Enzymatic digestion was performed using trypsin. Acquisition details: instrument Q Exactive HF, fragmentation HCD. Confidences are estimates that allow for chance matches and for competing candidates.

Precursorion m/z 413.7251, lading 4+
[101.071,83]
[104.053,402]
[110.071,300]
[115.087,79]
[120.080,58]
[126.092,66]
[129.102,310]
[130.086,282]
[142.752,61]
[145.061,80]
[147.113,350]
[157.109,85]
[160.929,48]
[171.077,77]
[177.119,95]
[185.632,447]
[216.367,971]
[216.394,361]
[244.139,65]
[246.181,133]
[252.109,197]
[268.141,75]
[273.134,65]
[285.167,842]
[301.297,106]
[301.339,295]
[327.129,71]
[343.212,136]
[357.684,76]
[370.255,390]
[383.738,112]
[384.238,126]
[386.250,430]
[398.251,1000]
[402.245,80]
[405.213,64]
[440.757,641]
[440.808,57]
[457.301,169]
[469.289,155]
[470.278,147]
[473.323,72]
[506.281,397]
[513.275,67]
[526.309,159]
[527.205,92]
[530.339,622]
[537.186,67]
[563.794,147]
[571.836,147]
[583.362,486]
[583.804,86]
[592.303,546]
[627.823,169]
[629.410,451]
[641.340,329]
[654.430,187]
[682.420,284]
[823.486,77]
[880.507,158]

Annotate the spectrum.
- imm(Q), 101.07
- imm(M), 104.05
- imm(H), 110.07
- y1-H2O+, 129.10
- y1-NH3+, 130.09
- y1+, 147.11
- int. GGH, 252.11
- b2-NH3+, 268.14
- b2+, 285.17
- y3-NH3+, 343.21
- a3+, 370.26
- y7++, 383.74
- int. GIRG, 384.24
- b3+, 398.25
- y9++, 440.76
- b4+, 469.29
- y4+, 473.32
- y10++, 506.28
- b5+, 526.31
- y5+, 530.34
- y11++, 563.79
- y12++, 592.30
- y13++, 627.82
- y6+, 629.41
- b6+, 641.34
- y8+, 823.49
- y9+, 880.51

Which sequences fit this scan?
1. RQIAGDMGGHVGIRGK - 99%

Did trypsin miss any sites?
2 missed: after R1 and R14.

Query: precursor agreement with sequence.
By calculation the m/z is 413.7257, which means an error of -1.4 ppm.